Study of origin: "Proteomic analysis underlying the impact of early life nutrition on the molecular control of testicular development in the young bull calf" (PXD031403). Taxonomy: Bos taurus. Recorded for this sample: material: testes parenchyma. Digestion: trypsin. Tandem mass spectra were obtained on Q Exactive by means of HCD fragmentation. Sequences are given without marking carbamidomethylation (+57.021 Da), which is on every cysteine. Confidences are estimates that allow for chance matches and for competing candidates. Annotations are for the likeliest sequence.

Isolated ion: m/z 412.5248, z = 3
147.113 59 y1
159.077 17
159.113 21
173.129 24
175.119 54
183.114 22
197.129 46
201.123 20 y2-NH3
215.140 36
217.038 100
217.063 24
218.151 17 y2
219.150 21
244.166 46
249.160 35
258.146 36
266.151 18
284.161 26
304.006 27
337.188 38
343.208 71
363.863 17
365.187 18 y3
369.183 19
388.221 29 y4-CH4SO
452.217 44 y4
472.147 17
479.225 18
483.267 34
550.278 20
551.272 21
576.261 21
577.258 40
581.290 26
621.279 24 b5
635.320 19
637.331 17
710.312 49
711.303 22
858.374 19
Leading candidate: SKEEFYSM(+15.99)AK
Match probability: 90%
PTMs: oxidation on M8
Formula: C54H82N12O19S
Precursor mass error: -1.1 ppm
Intensity explained: 17%
From protein: Villin like (VILL, A0A3Q1M397)
Taxon: Bos taurus